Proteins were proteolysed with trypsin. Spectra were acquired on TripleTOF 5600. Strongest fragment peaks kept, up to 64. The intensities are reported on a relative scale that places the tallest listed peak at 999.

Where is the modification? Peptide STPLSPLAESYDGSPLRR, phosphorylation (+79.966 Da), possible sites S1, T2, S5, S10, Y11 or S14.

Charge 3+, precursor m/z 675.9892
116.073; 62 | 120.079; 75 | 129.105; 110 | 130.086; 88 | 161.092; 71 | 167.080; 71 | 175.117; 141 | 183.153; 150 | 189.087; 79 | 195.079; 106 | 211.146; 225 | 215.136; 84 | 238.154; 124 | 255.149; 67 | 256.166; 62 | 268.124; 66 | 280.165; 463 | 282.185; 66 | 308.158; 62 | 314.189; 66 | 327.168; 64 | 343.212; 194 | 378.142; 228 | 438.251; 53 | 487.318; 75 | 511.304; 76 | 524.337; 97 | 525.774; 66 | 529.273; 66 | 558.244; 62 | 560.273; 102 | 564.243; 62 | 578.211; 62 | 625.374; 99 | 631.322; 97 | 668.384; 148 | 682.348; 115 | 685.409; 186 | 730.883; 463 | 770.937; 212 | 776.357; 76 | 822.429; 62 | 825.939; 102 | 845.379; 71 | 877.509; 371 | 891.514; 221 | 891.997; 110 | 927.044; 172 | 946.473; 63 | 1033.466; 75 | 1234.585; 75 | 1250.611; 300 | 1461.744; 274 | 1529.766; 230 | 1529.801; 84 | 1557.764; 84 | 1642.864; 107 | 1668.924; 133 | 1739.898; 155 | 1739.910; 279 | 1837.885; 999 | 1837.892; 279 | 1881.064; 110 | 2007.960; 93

The site turns out to be S5: STPLS(ph)PLAESYDGSPLRR. The ion evidence from b2+ at 189.087 and y16+ at 1837.885 matches a modified S5 and not a modification on T2. S5, not S1, is consistent with b2+ at 189.087 and y16+ at 1837.885. S5 accounts for y12++ at 682.348, y13++ at 730.883 and y11+ at 1250.611, which S10 cannot do.

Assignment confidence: 0.85
Annotated peaks:
m/z 175.117: y1+ +R
m/z 685.409: y6+
m/z 343.212: y6++
m/z 525.774: y9++ +SYD
m/z 1250.611: y11+ +AE
m/z 682.348: y12++ +L
m/z 730.883: y13++ +P
m/z 1837.885: y16+ +PLS(ph)
m/z 189.087: b2+ +ST
m/z 776.357: b7+
m/z 314.189: y2-NH3+
m/z 524.337: y4-NH3+
m/z 668.384: y6-NH3+
m/z 946.473: y8-NH3+
m/z 1529.766: y14-H3PO4+
m/z 1642.864: y15-H3PO4+
m/z 1739.910: y16-H3PO4+
m/z 268.124: b3-H2O+
m/z 161.092: a2+
m/z 378.142: internal PLS(ph)